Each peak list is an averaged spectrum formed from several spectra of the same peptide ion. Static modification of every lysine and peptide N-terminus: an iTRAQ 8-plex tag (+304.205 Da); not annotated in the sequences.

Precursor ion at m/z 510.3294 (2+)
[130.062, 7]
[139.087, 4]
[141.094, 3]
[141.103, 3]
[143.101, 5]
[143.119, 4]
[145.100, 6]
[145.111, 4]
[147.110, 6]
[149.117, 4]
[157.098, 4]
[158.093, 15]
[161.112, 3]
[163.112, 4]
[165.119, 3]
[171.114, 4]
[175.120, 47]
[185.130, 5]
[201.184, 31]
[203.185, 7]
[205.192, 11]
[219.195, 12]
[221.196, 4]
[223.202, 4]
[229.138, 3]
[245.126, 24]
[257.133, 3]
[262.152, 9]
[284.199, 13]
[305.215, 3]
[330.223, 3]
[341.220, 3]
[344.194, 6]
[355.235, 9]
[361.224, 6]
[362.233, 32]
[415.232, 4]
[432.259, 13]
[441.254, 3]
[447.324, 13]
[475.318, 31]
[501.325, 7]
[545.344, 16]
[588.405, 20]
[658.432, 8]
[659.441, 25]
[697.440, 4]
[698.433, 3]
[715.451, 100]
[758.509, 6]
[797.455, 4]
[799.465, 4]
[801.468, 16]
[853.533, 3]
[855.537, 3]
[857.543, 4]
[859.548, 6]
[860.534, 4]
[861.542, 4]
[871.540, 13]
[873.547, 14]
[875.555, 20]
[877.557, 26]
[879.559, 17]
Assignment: GIIAVSR - high, 99%
Elemental formula: C38[13C]7H82N13[15N]O12
Cleavages seen: 6 of 6
Order not shown by the fragments: none
Marked peaks: y1 +R at 175.12, y2 +S at 262.15, y3 +V at 361.22, y4 +A at 432.26, y5 +I at 545.34, y6 +I at 658.43, b1 +G at 362.23, b2 +I at 475.32, b3 +I at 588.41, b4 +A at 659.44, b5 +V at 758.51, y1-NH3 at 158.09, y2-NH3 at 245.13, y3-NH3 at 344.19, y4-NH3 at 415.23, a2 at 447.32, precursor-H2O^2 at 501.33, int(IAV) at 284.20, intact tag at 305.22

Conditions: The sample originates from Escherichia coli. Precursor fragmentation: HCD.